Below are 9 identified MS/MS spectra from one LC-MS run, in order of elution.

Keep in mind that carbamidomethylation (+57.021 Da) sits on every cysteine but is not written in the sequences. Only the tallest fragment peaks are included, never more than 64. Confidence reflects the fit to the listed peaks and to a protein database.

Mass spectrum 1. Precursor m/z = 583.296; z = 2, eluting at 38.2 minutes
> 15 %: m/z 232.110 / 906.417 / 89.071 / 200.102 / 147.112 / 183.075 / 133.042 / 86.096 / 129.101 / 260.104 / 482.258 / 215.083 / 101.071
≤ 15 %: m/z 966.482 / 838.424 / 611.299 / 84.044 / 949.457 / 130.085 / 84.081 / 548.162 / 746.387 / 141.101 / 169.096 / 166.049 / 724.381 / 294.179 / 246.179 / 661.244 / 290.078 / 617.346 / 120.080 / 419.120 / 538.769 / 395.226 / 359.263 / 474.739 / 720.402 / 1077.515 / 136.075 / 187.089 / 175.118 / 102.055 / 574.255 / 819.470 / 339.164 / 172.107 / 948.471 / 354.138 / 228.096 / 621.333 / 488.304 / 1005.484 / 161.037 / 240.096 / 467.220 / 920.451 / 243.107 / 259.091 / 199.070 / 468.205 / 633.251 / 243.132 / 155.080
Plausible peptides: {"AQQNLESTFK": "99%"}
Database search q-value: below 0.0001
From protein: Thyroid hormone receptor interactor 10 (TRIP10, A0A671U1B1)
Interpreted peaks:
imm E-H2O: 84.044
imm K-NH3: 84.081
imm L/I: 86.096
imm Q: 101.071
imm E: 102.055
imm F: 120.080
y1-H2O: 129.101
y1-NH3: 130.085
y1: 147.112
a2: 172.107
b2-NH3: 183.075
b2: 200.102
y2: 294.179
y3: 395.226
y8-H2O++: 474.739
y4: 482.258
y9-H2O++: 538.769
y5: 611.299
y6: 724.381
y7: 838.424
y8-H2O: 948.471
y8-NH3: 949.457
y8: 966.482
y9-NH3: 1077.515
Likely interfering peptide: CVCEEELVK (2+), giving y2 246.179, b2 260.104, y3 359.263, y4 488.304, y5 617.346, y6 746.387, y7 906.417, y8 1005.484

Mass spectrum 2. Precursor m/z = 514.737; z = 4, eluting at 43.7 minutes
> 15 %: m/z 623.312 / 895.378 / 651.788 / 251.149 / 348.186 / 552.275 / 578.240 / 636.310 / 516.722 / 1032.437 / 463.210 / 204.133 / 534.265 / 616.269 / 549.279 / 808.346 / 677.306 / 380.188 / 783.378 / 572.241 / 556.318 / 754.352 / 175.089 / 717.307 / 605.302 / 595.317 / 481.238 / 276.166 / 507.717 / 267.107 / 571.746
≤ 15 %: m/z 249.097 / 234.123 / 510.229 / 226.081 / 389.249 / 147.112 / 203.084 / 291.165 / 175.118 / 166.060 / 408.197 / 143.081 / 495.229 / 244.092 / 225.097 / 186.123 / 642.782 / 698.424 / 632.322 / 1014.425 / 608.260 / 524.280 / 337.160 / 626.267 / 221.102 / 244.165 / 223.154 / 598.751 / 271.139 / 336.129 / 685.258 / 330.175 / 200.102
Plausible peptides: {"LHETAAMAAQHSMVDDGSGK": "99%"}
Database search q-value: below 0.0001
From protein: Scinderin like a (scinla, A0A671V506)
Interpreted peaks:
internal-AA: 143.081
y1: 147.112
internal-AM-CO: 175.089
y2-H2O: 186.123
internal-AQ: 200.102
internal-AM: 203.084
y2: 204.133
a2: 223.154
internal-HS: 225.097
internal-HE-H2O: 249.097
b2: 251.149
internal-HE: 267.107
internal-AAQ: 271.139
y3: 291.165
y4-H2O: 330.175
internal-AQH: 337.160
y4: 348.186
b3: 380.188
internal-AAQH: 408.197
y5: 463.210
b4: 481.238
y10-H2O++: 507.717
parent-H2O++++: 510.229
y10++: 516.722
a5: 524.280
b5-H2O: 534.265
b5: 552.275
y11-H2O++: 571.746
y11-NH3++: 572.241
y6: 578.240
a6: 595.317
b6-H2O: 605.302
y12++: 616.269
b6: 623.312
y13-H2O++: 642.782
y13++: 651.788
y7: 677.306
y14++: 717.307
b7: 754.352
y8: 808.346
y9: 895.378
y10-H2O: 1014.425
y10: 1032.437

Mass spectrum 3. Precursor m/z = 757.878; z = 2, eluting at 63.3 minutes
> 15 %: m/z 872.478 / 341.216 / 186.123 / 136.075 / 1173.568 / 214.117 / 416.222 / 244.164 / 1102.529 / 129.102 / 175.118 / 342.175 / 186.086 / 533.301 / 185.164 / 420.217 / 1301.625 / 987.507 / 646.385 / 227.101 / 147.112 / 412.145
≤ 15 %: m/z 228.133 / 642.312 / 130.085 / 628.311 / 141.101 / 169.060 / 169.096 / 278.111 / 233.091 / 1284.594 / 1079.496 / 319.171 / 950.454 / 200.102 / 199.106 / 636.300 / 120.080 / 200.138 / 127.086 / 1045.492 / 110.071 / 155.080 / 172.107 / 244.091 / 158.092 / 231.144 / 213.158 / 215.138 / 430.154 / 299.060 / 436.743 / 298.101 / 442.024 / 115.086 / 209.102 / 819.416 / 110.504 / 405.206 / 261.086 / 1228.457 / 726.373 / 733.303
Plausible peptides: {"NVQADDPELLTSGR": "99%"}
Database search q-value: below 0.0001
From protein: Protein-L-isoaspartate O-methyltransferase (pcmtl, A0A671YL44)
Interpreted peaks:
y1-NH3: 158.092
internal-QA-CO: 172.107
y1: 175.118
a2: 186.123
internal-PE-CO: 199.106
internal-QA: 200.102
internal-VQ-CO: 200.138
b2: 214.117
internal-LT: 215.138
internal-PE: 227.101
internal-VQ: 228.133
y3: 319.171
b3: 342.175
y4: 420.217
internal-QADD: 430.154
y8++: 436.743
y5: 533.301
y12-H2O++: 642.312
y6: 646.385
y8: 872.478
y9: 987.507
y10: 1102.529
y11: 1173.568
y12-NH3: 1284.594
y12: 1301.625

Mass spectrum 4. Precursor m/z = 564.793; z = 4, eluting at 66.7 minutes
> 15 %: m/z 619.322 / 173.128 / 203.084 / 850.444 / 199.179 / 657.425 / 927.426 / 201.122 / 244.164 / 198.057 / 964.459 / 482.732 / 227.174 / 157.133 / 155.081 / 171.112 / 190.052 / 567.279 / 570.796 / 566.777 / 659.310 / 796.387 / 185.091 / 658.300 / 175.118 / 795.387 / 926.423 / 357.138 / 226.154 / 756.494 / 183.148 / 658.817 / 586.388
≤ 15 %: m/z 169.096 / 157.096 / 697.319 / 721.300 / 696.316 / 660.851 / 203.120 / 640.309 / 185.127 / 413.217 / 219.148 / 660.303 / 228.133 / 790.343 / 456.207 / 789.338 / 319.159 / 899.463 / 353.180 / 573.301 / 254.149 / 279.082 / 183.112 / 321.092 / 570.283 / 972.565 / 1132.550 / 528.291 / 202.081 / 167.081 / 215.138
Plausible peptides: {"IIINSSNPTPSPAPSHDFHPK": "90%"}
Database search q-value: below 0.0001
From protein: Ubiquitin carboxyl-terminal hydrolase 24 (usp24, A0A671UTA1)
Interpreted peaks:
a2: 199.179
y2-H2O: 226.154
b2: 227.174
y2: 244.164
y8++: 482.732
y4: 528.291
y10++: 566.777
y10++ 13C: 567.279
y12++: 658.817
y8: 964.459
y10: 1132.550

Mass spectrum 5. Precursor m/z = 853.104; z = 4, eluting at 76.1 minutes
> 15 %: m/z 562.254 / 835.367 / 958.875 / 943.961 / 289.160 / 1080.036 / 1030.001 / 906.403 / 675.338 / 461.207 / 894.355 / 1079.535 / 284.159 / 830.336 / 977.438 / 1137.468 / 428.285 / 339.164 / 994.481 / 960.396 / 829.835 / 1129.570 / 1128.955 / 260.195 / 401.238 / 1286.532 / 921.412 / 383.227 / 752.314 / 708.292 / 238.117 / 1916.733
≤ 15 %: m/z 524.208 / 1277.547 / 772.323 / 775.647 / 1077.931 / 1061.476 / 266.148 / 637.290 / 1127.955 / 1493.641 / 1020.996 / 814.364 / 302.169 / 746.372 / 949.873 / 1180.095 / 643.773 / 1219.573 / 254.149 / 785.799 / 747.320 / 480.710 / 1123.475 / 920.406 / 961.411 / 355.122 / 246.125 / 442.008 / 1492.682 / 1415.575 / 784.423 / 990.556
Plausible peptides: {"AEDAHIDAHYYEQDEEPTGTCAACITGDNR": "99%"}
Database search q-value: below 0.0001
From protein: adenosine kinase (ADK, A0A671YU26)
Interpreted peaks:
y2: 289.160
y4: 461.207
b9++: 480.710
b5: 524.208
y5: 562.254
b6: 637.290
b11++: 643.773
y6: 675.338
b12++: 708.292
y14++: 747.320
b7: 752.314
b13++: 772.323
b14++: 829.835
b14++ 13C: 830.336
y7: 835.367
b15++: 894.355
y8: 906.403
b16-H2O++: 949.873
b16++: 958.875
y9: 977.438
b19-NH3++: 1077.931
b10: 1123.475
b20-H2O++: 1127.955
y10: 1137.468
b11: 1286.532
b12: 1415.575
y14: 1493.641
b16: 1916.733

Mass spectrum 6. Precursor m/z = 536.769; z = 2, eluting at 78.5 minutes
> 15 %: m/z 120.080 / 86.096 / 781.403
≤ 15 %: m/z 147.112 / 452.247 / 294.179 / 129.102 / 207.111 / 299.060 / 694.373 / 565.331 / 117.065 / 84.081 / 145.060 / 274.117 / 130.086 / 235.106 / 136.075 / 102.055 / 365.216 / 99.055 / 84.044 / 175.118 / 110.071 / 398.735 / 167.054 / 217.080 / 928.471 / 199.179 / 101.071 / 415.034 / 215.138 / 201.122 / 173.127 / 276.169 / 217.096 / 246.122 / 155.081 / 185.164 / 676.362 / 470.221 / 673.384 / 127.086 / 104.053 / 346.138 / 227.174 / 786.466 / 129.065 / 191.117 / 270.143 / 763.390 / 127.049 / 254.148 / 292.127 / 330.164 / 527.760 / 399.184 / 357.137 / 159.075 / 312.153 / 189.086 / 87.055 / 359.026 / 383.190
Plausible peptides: {"GSFSEISAFK": "99%"}
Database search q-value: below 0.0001
From protein: Host cell factor 1 (hcfc1a, A0A671W569)
Interpreted peaks:
imm E-H2O: 84.044
imm K-NH3: 84.081
imm L/I: 86.096
imm E: 102.055
a2: 117.065
imm F: 120.080
b2-H2O: 127.049
y1-H2O: 129.102
y1-NH3: 130.086
b2: 145.060
y1: 147.112
internal-SA: 159.075
internal-IS-CO: 173.127
internal-SE-CO: 189.086
internal-IS: 201.122
internal-SF-CO: 207.111
internal-SE: 217.080
internal-SF-H2O: 217.096
internal-SF: 235.106
b3-H2O: 274.117
y2-H2O: 276.169
b3: 292.127
y2: 294.179
internal-SEI-H2O: 312.153
internal-SEI: 330.164
y3: 365.216
y4: 452.247
parent-H2O++: 527.760
y5: 565.331
y6-H2O: 676.362
y6: 694.373
y7-H2O: 763.390
y7: 781.403
y8: 928.471

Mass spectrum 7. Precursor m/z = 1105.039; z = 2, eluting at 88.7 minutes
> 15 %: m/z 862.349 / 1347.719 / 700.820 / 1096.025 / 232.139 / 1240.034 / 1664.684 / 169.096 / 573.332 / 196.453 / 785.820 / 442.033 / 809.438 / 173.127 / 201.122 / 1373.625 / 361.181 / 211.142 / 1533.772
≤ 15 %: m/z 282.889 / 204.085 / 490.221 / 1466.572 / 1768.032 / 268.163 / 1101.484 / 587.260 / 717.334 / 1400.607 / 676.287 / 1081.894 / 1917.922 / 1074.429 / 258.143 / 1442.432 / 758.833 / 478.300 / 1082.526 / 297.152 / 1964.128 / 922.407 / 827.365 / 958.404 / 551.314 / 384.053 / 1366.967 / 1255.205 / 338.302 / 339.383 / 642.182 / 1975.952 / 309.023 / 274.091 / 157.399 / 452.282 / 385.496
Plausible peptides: {"LPLQLEDAVRPDGEGEEEGR": "90%"}
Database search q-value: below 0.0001
From protein: Aspartate--tRNA ligase, cytoplasmic (DARS1, A0A671XKG4)
Interpreted peaks:
b2: 211.142
y2: 232.139
y3: 361.181
b4: 452.282
y4: 490.221
y6: 676.287
y13++: 700.820
b7: 809.438
y8: 862.349
y10: 1074.429
parent-H2O++: 1096.025
b12: 1347.719
b14: 1533.772

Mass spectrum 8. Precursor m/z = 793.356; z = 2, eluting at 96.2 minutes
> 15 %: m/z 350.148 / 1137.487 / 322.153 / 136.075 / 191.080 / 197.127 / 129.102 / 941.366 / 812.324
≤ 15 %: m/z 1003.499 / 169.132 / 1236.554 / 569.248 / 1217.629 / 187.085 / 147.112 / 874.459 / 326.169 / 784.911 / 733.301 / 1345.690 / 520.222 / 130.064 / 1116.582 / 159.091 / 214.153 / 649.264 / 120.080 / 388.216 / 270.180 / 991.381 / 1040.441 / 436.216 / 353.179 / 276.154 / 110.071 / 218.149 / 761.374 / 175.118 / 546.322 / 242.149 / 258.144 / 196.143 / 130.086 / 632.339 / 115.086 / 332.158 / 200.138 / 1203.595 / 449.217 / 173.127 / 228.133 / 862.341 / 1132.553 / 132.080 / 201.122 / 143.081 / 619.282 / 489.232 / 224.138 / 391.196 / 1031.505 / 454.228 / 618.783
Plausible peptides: {"YWVPVEYEDEEK": "99%"}
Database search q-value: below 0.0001
From protein: Protein flightless-1 homolog (FLII, A0A671WMV3)
Interpreted peaks:
y1-H2O: 129.102
y1-NH3: 130.086
imm Y: 136.075
y1: 147.112
imm W: 159.091
internal-VP-CO: 169.132
internal-VP: 197.127
y2-H2O: 258.144
y2: 276.154
a2: 322.153
internal-PVE: 326.169
b2: 350.148
b3: 449.217
internal-PVEY: 489.232
y4: 520.222
y9++: 569.248
y10++: 618.783
y10++ 13C: 619.282
y5: 649.264
internal-PVEYED: 733.301
y6: 812.324
y7: 941.366
y8: 1040.441
y9: 1137.487
y10: 1236.554

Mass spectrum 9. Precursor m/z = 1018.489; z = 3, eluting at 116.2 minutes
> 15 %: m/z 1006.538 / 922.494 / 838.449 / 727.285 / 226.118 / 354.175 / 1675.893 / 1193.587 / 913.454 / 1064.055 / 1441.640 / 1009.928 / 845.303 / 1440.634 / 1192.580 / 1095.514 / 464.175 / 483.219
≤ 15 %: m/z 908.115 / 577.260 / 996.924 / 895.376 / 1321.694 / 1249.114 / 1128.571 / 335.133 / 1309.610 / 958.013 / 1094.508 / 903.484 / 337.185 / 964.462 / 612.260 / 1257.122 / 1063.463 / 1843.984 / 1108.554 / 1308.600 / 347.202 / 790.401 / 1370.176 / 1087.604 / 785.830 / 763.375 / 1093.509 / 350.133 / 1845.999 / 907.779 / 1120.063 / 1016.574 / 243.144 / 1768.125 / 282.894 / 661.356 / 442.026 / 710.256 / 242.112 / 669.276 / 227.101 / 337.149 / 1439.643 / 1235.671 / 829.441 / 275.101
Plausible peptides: {"DAEPQQEEDPAPAPGSLSFALLEREQTK": "90%"}
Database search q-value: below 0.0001
From protein: 2',3'-cyclic-nucleotide 3'-phosphodiesterase (cnp, A0A671XM69)
Interpreted peaks:
internal-APG: 226.118
internal-PGS: 242.112
internal-PAPA: 337.185
internal-PQQ: 354.175
internal-EPQQ: 483.219
internal-PQQEE: 612.260
y5: 661.356
b6: 669.276
internal-PQQEED: 727.285
y6: 790.401
y15-H2O++: 829.441
y15++: 838.449
y7: 903.484
y25+++: 913.454
y17++: 922.494
y18++: 958.013
y19++: 1006.538
y8: 1016.574
y20++: 1064.055
y9: 1087.604
y21-NH3++: 1120.063
y21++: 1128.571
y23++: 1257.122
y11: 1321.694
y15: 1675.893
y17: 1843.984

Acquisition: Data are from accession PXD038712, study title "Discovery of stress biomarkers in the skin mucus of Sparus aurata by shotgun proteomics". The sample was prepared from Sparus aurata. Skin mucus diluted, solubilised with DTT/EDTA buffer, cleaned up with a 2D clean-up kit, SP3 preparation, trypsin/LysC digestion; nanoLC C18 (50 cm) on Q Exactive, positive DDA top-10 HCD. Protease used: trypsin. The instrument in this experiment was Q Exactive.